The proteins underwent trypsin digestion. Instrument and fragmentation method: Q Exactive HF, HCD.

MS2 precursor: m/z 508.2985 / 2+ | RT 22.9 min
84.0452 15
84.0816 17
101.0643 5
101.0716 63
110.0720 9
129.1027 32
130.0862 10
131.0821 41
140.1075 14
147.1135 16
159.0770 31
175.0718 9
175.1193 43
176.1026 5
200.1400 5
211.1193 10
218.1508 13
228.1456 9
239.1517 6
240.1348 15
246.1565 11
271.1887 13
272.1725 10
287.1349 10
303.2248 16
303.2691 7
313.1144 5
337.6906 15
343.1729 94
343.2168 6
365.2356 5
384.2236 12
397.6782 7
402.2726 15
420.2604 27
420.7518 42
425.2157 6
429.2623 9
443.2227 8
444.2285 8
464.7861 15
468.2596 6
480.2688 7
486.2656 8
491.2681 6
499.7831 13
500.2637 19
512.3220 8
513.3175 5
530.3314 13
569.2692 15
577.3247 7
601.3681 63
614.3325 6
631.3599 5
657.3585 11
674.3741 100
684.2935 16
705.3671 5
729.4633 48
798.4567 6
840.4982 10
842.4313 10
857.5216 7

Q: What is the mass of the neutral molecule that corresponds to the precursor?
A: First m/z − 1.00728, then × 2: 1014.582 Da.

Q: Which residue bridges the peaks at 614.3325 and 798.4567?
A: They sit 184.1242 apart, and that matches lysine (K) with propionylation (residue mass 184.1212).

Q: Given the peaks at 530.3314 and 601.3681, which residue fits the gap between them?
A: gap=71.0367; residue=alanine (A); residue mass=71.0371

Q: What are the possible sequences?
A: SAQKAQK[Propionyl]AK
Estimated probability: 90%

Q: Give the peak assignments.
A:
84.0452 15 imm. Q-NH3
84.0816 17 imm. K-NH3
101.0643 5 none
101.0716 63 imm. Q
110.0720 9 none
129.1027 32 y1-H2O
130.0862 10 y1-NH3
131.0821 41 a2
140.1075 14 none
147.1135 16 y1
159.0770 31 b2
175.0718 9 none
175.1193 43 none
176.1026 5 none
200.1400 5 y2-H2O
211.1193 10 none
218.1508 13 y2
228.1456 9 none
239.1517 6 none
240.1348 15 none
246.1565 11 none
271.1887 13 none
272.1725 10 none
287.1349 10 b3
303.2248 16 none
303.2691 7 none
313.1144 5 none
337.6906 15 none
343.1729 94 none
343.2168 6 none
365.2356 5 y6(2+)
384.2236 12 internal AQK[Propionyl]
397.6782 7 none
402.2726 15 y3
420.2604 27 none
420.7518 42 y7-NH3(2+)
425.2157 6 none
429.2623 9 y7(2+)
443.2227 8 none
444.2285 8 none
464.7861 15 y8(2+)
468.2596 6 b5-H2O
480.2688 7 none
486.2656 8 b5
491.2681 6 none
499.7831 13 precursor-NH3(2+)
500.2637 19 none
512.3220 8 y4-H2O
513.3175 5 none
530.3314 13 y4
569.2692 15 none
577.3247 7 none
601.3681 63 y5
614.3325 6 b6
631.3599 5 none
657.3585 11 none
674.3741 100 none
684.2935 16 none
705.3671 5 none
729.4633 48 y6
798.4567 6 b7
840.4982 10 y7-NH3
842.4313 10 none
857.5216 7 y7

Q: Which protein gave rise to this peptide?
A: Elongation factor 1-alpha 1 (EEF1A1, P68104), residues 454 to 462; it is shared, with other genes numbering 1.